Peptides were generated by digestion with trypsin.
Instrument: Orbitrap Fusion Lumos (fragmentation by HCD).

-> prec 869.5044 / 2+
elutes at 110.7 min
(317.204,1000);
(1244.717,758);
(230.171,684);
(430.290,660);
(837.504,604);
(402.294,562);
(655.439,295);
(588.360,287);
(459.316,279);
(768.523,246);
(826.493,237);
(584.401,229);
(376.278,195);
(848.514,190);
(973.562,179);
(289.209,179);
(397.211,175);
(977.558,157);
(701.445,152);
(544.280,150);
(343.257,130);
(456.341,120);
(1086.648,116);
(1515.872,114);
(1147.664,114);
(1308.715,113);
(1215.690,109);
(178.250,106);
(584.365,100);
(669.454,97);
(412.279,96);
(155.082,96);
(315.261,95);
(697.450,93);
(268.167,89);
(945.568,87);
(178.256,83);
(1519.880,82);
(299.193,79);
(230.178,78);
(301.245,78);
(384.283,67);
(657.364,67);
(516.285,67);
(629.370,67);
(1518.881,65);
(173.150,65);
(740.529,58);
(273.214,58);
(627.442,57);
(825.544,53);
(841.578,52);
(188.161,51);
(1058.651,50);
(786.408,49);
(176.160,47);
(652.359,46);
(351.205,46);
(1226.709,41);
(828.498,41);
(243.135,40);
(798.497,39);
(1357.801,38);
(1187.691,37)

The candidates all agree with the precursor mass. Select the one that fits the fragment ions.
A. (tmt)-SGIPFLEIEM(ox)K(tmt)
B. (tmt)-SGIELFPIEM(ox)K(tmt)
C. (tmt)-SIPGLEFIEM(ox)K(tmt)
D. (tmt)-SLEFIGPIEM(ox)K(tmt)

Option C. Counting the matched b and y ions gives 7 for A, 6 for B, 11 for C and 8 for D.

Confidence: 99%
Assigned peaks:
230.171  cleaved tag
268.167  internal IPG
289.209  a1
317.204  b1
376.278  y1
397.211  internal PGLE
402.294  a2
412.279  b2-18
430.290  b2
459.316  y2-64
544.280  internal PGLEF
584.365  b4
588.360  y3-64
652.359  y3
657.364  internal PGLEFI
669.454  a5
697.450  b5
701.445  y4-64
798.497  a6
826.493  b6
837.504  precursor-64(2+)
848.514  y5-64
945.568  a7
973.562  b7
977.558  y6-64
1058.651  a8
1086.648  b8
1147.664  y8-64
1187.691  a9
1215.690  b9
1244.717  y9-64
1308.715  y9
1357.801  y10-64